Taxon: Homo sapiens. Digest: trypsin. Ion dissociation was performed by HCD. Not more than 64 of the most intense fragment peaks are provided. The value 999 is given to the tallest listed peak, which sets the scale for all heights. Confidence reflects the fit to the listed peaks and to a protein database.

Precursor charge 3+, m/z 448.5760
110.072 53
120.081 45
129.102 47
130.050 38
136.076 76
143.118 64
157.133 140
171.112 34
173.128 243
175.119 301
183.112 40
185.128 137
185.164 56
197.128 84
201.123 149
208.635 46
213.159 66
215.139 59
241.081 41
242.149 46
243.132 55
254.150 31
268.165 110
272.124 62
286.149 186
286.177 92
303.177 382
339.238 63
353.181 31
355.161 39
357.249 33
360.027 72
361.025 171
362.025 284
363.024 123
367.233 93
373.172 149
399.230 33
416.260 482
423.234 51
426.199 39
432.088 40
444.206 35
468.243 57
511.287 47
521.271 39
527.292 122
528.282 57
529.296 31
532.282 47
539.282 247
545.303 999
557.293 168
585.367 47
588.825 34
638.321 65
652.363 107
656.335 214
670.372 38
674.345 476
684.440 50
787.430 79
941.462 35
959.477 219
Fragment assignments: 175.119 (y1), 303.177 (y2), 416.260 (y3), 208.635 (y3^2), 545.303 (y4), 674.345 (y5), 787.430 (y6), 959.477 (y8), 185.128 (b2), 286.177 (b3), 557.293 (b6), 670.372 (b7), 286.149 (y2-NH3), 527.292 (y4-H2O), 528.282 (y4-NH3), 656.335 (y5-H2O), 941.462 (y8-H2O), 268.165 (b3-H2O), 367.233 (b4-H2O), 539.282 (b6-H2O), 652.363 (b7-H2O), 157.133 (a2), 529.296 (a6), 173.128 (internal-TV-CO), 183.112 (internal-TV-H2O), 201.123 (internal-TV), 215.139 (internal-LE-CO), 242.149 (internal-IQ), 243.132 (internal-LE), 272.124 (internal-VGD), 373.172 (internal-TVGD)
Peptide call: LATVGDLEEIQR (prob. 99%)
Mods: none | Monoisotopic mass: 1342.7092 Da | Cleavages seen: 9 of 11 | Organism: Homo sapiens | Stretches of unproven order: L1-A2, G5-D6